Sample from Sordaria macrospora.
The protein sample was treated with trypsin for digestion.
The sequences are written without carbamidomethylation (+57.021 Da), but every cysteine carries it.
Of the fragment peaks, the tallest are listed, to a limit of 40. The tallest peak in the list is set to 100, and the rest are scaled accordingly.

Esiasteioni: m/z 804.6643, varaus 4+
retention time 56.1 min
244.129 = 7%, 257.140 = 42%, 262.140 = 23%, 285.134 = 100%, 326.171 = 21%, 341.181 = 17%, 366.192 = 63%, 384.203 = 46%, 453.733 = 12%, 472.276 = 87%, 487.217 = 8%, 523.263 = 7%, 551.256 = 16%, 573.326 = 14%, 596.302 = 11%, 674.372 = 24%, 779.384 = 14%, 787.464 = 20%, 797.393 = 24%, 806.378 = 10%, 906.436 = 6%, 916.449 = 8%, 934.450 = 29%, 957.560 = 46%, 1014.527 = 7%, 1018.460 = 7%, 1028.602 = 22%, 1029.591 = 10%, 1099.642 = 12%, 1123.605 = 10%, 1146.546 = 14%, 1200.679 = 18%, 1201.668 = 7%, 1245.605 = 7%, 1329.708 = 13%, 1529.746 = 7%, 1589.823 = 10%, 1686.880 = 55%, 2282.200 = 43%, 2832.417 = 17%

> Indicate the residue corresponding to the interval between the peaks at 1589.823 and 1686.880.
A residue mass of 97.053, that of proline (P), matches the observed gap of 97.057.

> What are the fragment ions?
y2-18 = 244.129 | a2 = 257.140 | y2 = 262.140 | b2 = 285.134 | int(PLD) = 326.171 | int(PDK) = 341.181 | b3-18 = 366.192 | b3 = 384.203 | y4 = 472.276 | int(PPYE) = 487.217 | b10-17(2+) = 551.256 | y5 = 573.326 | int(PSAPDK) = 596.302 | y6 = 674.372 | b7-18 = 779.384 | y7 = 787.464 | b7 = 797.393 | b8-18 = 916.449 | b8 = 934.450 | y9 = 957.560 | y10 = 1028.602 | y11 = 1099.642 | y12 = 1200.679 | y13 = 1329.708 | b14 = 1529.746 | y15 = 1589.823 | y16 = 1686.880 | y22 = 2282.200 | y27 = 2832.417

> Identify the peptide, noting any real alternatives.
HFVPTQSHPSAPDKPPYETAAGLLTTPLDK
Posterior probability: 99%

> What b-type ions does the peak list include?
b2, b3, b7, b8 and b14.

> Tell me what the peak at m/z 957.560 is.
You are looking at y9 at m/z 957.560, which corresponds to the last 9 residues (GLLTTPLDK), charge 1+.

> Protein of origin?
Hemerythrin-like domain-containing protein (SMACR_07679, A0A8S8ZVJ3), residues 187 to 216.